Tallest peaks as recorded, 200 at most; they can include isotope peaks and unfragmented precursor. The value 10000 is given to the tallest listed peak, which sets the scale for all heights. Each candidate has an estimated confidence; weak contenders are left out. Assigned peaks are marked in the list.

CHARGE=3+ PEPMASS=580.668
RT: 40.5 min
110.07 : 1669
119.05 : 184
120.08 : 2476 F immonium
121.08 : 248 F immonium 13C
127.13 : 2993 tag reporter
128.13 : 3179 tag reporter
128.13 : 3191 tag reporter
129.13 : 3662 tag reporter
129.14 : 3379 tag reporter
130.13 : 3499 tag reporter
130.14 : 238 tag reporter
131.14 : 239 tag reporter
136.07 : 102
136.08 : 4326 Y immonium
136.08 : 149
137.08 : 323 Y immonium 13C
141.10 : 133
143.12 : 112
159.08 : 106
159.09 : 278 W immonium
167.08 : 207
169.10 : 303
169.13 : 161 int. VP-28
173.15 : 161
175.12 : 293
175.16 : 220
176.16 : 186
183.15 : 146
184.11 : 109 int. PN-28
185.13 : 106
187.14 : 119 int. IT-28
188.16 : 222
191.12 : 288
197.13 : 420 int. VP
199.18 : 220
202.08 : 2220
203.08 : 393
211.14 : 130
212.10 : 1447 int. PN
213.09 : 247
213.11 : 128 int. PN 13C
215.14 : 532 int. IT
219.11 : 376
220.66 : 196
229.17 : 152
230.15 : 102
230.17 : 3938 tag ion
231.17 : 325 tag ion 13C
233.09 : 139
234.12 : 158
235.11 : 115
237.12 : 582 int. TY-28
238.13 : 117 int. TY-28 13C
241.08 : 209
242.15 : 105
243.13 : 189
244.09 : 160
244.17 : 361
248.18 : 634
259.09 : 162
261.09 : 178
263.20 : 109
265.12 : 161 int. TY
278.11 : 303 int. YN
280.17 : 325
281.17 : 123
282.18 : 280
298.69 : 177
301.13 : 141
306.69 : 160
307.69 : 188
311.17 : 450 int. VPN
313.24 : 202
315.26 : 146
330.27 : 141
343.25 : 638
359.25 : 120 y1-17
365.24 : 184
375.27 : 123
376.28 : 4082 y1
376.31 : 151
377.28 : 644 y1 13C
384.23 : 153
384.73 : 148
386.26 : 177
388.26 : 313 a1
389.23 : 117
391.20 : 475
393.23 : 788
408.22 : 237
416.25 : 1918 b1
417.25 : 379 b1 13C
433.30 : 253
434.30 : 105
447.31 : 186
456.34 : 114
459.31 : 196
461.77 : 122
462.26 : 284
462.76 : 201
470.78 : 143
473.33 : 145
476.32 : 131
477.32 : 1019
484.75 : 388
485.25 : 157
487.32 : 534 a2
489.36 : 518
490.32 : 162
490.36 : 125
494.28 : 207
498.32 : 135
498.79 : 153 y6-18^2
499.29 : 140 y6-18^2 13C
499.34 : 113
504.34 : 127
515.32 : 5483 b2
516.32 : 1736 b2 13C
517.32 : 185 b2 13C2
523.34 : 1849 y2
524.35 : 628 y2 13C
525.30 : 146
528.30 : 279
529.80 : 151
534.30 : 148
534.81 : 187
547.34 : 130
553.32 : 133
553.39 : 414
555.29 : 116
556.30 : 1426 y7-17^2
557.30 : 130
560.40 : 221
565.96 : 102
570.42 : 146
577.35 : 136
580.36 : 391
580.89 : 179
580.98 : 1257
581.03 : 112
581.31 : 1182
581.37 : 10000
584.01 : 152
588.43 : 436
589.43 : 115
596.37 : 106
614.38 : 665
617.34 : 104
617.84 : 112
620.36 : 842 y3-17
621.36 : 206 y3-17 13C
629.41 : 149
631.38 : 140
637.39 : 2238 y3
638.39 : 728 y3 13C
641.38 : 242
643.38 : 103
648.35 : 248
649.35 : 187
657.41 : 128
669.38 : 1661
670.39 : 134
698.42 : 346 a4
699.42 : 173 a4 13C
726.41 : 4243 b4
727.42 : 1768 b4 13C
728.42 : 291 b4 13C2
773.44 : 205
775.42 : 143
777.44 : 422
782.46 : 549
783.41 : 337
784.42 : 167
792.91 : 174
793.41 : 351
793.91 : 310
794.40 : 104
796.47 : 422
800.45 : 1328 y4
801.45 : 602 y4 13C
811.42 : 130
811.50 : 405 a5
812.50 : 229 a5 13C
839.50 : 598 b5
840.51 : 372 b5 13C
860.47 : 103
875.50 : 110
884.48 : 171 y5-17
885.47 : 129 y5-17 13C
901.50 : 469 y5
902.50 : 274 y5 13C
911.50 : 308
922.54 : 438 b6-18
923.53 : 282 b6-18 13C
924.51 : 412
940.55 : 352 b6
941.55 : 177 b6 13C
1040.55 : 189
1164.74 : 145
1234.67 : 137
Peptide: [+229.1629]-WVPNITYNFK[+229.1629] (prob. 99%)
Mods: a TMT 6/10/11-plex tag on the N-terminus and a TMT 6/10/11-plex tag on K10; Chemical formula: C79[13C]8H128N16[15N]2O19; Explained intensity: 61%; Bond coverage: 8 of 9

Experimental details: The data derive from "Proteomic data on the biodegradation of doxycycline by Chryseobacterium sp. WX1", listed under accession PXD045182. The material is from Chryseobacterium sp. P567. Sample details: strain: WX1; material: cells; time: 24 h; medium: doxycycline degradation medium. The peptides result from digestion with trypsin. The measurements used Orbitrap Exploris 480 as the mass spectrometer and HCD for fragmentation.